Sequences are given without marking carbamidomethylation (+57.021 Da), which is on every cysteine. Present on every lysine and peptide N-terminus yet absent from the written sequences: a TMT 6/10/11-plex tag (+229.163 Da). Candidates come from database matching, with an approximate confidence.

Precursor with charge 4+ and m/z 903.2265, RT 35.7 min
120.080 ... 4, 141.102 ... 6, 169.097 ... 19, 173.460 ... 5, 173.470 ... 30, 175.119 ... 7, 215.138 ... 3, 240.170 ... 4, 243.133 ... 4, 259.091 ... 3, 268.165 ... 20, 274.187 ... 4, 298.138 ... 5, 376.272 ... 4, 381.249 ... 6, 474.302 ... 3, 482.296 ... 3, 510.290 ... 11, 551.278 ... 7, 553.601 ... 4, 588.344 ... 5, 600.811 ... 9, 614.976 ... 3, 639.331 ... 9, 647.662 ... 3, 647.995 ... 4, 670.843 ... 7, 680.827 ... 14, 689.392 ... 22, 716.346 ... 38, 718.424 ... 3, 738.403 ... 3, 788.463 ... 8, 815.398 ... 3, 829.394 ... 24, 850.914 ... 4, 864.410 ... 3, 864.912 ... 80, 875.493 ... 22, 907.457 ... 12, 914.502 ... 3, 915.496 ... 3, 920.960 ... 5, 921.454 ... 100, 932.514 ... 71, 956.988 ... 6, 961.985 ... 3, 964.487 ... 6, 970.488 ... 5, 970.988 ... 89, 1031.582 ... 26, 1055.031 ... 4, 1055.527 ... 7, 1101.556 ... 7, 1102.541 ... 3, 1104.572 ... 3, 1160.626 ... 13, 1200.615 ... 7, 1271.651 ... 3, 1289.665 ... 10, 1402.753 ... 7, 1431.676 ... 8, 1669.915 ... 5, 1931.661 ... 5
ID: TAEFNATHVCAPEALVPAVLEEVGSVTNTVVR
Posterior probability: 99%
Other contenders: none
Modifications: only the fixed ones | Formula: C155[13C]4H258N41[15N]O51S | Precursor mass error: +1.6 ppm | Matched intensity: 86% | Backbone bonds with an ion: 22 of 31 | Protein: Uncharacterized protein (CTHT_0012200, G0S135) | Protein positions: 426-457 | Organism: Chaetomium thermophilum | Neutral mass: 3608.877 Da
Fragment annotation: b15^2 921.454, b16^2 970.988, b14^2 864.912, y9 932.514, b11^2 716.346, y10 1031.582, b13^2 829.394, y6 689.392, y8 875.493, internal VPA 268.165, internal AP 169.097, b10^2 680.827, y11 1160.626, internal PEALV 510.290, y12 1289.665, internal PAVLEE 639.331, b9^2 600.811, y7 788.463, b11 1431.676, y13 1402.753, y1 175.119, b9 1200.615, b8^2 551.278, b8 1101.556, b18^2 M+1 1055.527, internal AP-CO 141.102, b7 964.487, internal ALVP 381.249, y16 1669.915, y5 588.344, internal APE 298.138, F immonium 120.080, b18^2 1055.031, internal LE 243.133, y2 274.187, b19^2 1104.572, internal LE-CO 215.138, y4 474.302, internal EE 259.091, y12-H2O 1271.651, y9-H2O 914.502, b16-H2O^2 961.985

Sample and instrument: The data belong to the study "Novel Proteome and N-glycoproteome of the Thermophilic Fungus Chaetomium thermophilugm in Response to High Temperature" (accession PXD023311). The sample comes from Thermochaetoides thermophila. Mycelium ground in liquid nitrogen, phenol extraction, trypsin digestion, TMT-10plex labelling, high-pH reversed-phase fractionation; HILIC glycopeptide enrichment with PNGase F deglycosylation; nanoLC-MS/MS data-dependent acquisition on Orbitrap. The sample: strain: CGMCC 3.17990; material: mycelium; medium: CCM medium; time: 3 days growth; temperature: 30, 50 and 55 °C mixed in one TMT set; fraction: 7. Digested with trypsin. The fragmentation method was HCD, and the measurements were made on Q Exactive Plus.